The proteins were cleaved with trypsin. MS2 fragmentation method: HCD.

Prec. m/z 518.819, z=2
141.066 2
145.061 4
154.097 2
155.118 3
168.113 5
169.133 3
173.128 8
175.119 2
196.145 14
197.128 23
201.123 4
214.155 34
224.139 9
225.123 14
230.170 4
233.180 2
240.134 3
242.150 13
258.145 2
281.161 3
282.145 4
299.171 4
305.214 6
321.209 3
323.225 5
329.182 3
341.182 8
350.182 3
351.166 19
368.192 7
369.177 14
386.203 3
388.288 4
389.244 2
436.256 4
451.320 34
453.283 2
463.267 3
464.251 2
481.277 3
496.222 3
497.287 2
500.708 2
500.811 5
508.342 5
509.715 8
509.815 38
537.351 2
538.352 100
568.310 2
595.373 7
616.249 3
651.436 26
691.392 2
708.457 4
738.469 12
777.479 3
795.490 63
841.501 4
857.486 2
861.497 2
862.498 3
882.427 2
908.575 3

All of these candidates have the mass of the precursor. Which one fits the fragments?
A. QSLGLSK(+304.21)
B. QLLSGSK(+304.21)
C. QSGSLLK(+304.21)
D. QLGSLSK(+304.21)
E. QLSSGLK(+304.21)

Selected: D, QLGSLSK(+304.21).

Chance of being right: 99%
Annotation: 451.320 [y1+ +K(+304.21)], 538.352 [y2+ +S], 651.436 [y3+ +L], 738.469 [y4+ +S], 795.490 [y5+ +G], 908.575 [y6+ +L], 242.150 [b2+ +QL], 299.171 [b3+ +G], 386.203 [b4+ +S], 777.479 [y5-H2O+], 389.244 [y5-H2O++], 224.139 [b2-H2O+], 225.123 [b2-NH3+], 281.161 [b3-H2O+], 282.145 [b3-NH3+], 368.192 [b4-H2O+], 369.177 [b4-NH3+], 481.277 [b5-H2O+], 568.310 [b6-H2O+], 214.155 [a2+], 509.815 [precursor-H2O++], 145.061 [internal-GS], 173.128 [internal-SL-CO], 201.123 [internal-SL], 240.134 [internal-LGS-H2O], 258.145 [internal-LGS], 305.214 [intact tag]